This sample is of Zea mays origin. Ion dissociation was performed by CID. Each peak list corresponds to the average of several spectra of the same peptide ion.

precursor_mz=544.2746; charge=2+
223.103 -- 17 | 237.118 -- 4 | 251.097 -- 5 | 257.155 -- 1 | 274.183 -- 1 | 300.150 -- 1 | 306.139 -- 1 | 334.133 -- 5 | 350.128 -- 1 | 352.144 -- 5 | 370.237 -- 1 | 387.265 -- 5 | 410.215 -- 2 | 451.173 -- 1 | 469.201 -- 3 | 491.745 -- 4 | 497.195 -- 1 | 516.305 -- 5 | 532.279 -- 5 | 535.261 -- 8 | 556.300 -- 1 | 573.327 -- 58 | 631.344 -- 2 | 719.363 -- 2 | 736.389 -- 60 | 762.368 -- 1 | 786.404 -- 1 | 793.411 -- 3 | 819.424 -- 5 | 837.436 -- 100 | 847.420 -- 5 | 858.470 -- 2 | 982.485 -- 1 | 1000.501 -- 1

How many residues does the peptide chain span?
The peptide has 9 residues.

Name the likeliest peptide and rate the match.
SYTYGELVR
Posterior probability: 0.99

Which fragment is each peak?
{"a2": 223.103, "b2": 251.097, "y2-NH3": 257.155, "y2": 274.183, "int GEL": 300.150, "b3-H2O": 334.133, "int YGE": 350.128, "b3": 352.144, "y3-NH3": 370.237, "y3": 387.265, "y7-H2O^2+": 410.215, "int TYGE": 451.173, "y8-H2O^2+": 491.745, "b4-H2O": 497.195, "y4": 516.305, "p-H2O^2+": 535.261, "y5-NH3": 556.300, "y5": 573.327, "y6-NH3": 719.363, "y6": 736.389, "y7-H2O": 819.424, "y7": 837.436, "y8-H2O": 982.485, "y8": 1000.501}

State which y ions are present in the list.
y2, y3, y4, y5, y6, y7 and y8.

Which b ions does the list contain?
b2 and b3.

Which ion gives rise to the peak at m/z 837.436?
m/z 837.436: y7, the last 7 residues (TYGELVR), charge 1+.

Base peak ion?
Ion y7 is the peak at m/z 837.436: the last 7 residues (TYGELVR), charge 1+.